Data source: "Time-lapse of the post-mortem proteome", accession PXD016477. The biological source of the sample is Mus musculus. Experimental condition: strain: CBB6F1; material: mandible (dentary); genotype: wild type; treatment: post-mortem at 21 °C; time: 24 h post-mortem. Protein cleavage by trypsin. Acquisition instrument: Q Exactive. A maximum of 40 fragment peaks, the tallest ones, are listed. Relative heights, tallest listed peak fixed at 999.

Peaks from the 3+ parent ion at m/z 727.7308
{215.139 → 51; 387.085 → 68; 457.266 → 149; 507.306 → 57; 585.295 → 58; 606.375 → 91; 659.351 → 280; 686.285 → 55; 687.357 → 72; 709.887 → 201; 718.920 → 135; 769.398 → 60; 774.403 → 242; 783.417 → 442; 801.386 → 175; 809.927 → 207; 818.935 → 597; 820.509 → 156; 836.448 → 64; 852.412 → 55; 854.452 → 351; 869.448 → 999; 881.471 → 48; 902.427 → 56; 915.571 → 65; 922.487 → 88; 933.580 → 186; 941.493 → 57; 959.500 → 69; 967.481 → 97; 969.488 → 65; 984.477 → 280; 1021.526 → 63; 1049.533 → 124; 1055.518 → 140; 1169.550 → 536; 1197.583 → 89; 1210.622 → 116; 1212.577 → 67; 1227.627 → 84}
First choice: AVHKAVLTIDETGTEAAAATVL
P(correct): 0.90
Modified residues: none; Molecular formula: C95H161N25O33; Theoretical neutral mass: 2180.1689 Da; Precursor error: +0.8 ppm; Matched intensity: 35%; Termini: one end was not made by the enzyme; Order not shown by the fragments: A1-A5, L7-T8, I9-E15, A18-L22
Annotated peaks:
215.139: int. LT
507.306: b5
606.375: b6
709.887: b14-H2O(2+)
774.403: b15-H2O(2+)
783.417: b15(2+)
809.927: b16-H2O(2+)
818.935: b16(2+)
820.509: b8
854.452: b17(2+)